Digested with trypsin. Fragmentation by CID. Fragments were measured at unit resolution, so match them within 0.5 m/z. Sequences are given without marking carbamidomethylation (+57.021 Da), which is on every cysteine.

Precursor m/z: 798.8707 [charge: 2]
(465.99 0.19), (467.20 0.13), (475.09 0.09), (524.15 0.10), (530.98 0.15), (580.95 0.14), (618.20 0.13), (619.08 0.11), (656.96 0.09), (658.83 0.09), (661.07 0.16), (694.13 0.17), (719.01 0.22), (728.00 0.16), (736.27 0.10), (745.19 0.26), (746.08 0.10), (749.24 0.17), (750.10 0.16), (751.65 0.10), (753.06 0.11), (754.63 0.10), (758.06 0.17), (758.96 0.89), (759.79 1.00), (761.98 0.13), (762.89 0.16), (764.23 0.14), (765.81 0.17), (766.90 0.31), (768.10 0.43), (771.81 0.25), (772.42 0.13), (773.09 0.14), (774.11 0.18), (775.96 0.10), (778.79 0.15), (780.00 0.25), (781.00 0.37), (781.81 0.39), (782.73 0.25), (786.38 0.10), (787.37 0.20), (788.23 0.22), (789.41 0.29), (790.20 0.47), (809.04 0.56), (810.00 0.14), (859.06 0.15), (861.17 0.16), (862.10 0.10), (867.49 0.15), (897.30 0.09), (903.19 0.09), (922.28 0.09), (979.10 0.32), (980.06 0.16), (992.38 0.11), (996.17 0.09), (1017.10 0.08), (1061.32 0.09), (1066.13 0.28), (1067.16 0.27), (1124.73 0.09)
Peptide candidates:
  AAQM[Oxidation]LSGIDLDSGM[Oxidation]R (99%)
Monoisotopic mass: 1595.7283 Da | Share of listed intensity explained: 20% | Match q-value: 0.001 | Order taken from the database: A1-L5, S12-R15
Annotation: y4 (465.99), b5 (530.98), y5 (580.95), b6 (618.20), y6 (694.13), b8 (788.23), y7 (809.04), y7 iso1 (810.00), b9 (903.19), y8 (922.28), y9 (979.10), y9 iso1 (980.06), y10 (1066.13)